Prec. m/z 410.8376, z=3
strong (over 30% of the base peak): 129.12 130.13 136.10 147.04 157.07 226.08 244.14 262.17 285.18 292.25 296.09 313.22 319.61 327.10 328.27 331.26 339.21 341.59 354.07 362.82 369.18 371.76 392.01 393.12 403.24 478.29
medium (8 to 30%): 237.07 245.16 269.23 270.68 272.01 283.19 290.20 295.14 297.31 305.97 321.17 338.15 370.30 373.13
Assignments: 147.04 y1 +K, 262.17 y2 +D, 478.29 y4 +SE, 285.18 b2 +RK, 319.61 b5++ +ADS(ph), 373.13 y3-H2O, 270.68 b5-H3PO4++, 129.12 a1 or y1-H2O
Candidate: RKADS(ph)DSEDK
Conf.: 0.99
PTMs: phosphorylation on S5
Elemental formula: C44H76N15O24P
Calculated monoisotopic mass: 1229.4925 Da
Mass error: -1.3 ppm
Backbone bonds with an ion: 5 of 9
Organism: Mus musculus
Residues whose order the peaks leave open: R1-K2, A3-S5, S7-E8

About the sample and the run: Sample from Mus musculus. Sample conditions: material: endothelial cells; extract: phosphopeptide enrichment, TiO2. MS/MS acquired on Orbitrap Fusion Lumos. The fragment scans are low resolution (about ±0.5 m/z).